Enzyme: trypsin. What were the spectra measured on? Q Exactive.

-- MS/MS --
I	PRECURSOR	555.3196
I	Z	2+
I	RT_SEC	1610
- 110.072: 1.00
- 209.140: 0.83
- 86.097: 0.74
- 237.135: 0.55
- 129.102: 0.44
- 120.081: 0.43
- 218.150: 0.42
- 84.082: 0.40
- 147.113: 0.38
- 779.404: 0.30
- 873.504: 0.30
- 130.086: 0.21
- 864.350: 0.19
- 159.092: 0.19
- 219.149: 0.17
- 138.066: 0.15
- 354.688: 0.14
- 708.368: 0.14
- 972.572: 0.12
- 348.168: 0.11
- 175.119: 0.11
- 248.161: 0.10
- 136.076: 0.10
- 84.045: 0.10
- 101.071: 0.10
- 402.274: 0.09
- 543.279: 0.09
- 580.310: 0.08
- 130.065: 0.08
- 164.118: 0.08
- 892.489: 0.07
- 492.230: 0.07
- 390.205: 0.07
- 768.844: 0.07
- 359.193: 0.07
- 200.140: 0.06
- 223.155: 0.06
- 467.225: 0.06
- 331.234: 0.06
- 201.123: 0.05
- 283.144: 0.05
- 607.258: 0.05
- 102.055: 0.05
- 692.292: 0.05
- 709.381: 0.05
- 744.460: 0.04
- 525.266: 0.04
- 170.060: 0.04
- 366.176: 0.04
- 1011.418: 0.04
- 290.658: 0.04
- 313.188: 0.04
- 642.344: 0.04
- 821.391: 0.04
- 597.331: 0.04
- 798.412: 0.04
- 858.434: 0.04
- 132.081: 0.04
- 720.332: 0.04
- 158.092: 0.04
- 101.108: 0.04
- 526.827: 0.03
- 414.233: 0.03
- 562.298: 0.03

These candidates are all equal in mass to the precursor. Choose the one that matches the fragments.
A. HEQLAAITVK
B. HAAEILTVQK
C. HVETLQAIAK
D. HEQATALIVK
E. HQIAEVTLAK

C, sequence HVETLQAIAK. Matched b and y ions stand at 2 for A, 2 for B, 17 for C, 2 for D and 7 for E.

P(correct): 99%
Peak assignments: 110.07: Imm-H; 209.14: a2; 86.10: Imm-L/I; 237.14: b2; 129.10: y1-18; 218.15: y2; 84.08: Imm-K-17; 147.11: y1; 779.40: b7; 873.50: y8; 130.09: y1-17; 354.69: b6(2+); 708.37: b6; 972.57: y9; 348.17: b3-18; 84.05: Imm-E-18; 101.07: Imm-Q; 402.27: y4; 580.31: b5; 892.49: b8; 390.21: b7(2+); 200.14: y2-18; 467.23: b4; 331.23: y3; 201.12: y2-17; 102.06: Imm-E; 744.46: y7; 366.18: b3; 290.66: b5(2+); 313.19: internal-LQA; 101.11: Imm-K; 414.23: internal-TLQA; 562.30: b5-18